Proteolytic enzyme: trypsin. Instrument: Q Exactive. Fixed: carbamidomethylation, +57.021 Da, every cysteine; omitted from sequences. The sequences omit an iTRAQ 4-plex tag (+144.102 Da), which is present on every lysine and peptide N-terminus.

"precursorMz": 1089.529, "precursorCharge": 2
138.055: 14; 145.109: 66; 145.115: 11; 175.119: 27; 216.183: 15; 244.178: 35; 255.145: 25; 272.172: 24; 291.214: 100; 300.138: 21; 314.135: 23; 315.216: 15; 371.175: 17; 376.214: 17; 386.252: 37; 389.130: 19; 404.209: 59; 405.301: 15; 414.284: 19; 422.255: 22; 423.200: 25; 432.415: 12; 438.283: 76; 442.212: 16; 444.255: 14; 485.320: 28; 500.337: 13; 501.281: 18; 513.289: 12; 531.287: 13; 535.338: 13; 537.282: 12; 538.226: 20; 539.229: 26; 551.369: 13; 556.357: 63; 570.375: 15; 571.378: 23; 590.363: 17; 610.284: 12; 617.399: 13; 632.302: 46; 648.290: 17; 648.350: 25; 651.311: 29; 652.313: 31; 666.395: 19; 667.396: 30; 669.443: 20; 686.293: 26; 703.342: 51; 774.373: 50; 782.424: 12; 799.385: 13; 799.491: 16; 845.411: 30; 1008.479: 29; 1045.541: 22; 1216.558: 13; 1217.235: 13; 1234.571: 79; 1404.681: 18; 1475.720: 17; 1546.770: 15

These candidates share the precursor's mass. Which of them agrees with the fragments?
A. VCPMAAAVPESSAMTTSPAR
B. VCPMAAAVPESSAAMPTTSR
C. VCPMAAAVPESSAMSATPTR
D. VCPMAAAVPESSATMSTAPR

D fits best. Matched b and y ion counts: 13 for A, 12 for B, 12 for C and 15 for D.

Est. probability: 0.99
Assigned peaks: 175.119 = y1, 272.172 = y2, 444.255 = y4, 531.287 = y5, 1008.479 = y10, 1234.571 = y12, 1404.681 = y14, 1475.720 = y15, 1546.770 = y16, 244.178 = b1, 404.209 = b2, 632.302 = b4, 703.342 = b5, 774.373 = b6, 845.411 = b7, 255.145 = y2-NH3, 1216.558 = y12-H2O, 216.183 = a1, 376.214 = a2, 300.138 = internal PMA, 314.135 = internal PES, 371.175 = internal PMAA, 389.130 = internal CPM, 442.212 = internal PMAAA, 145.109 = tag ion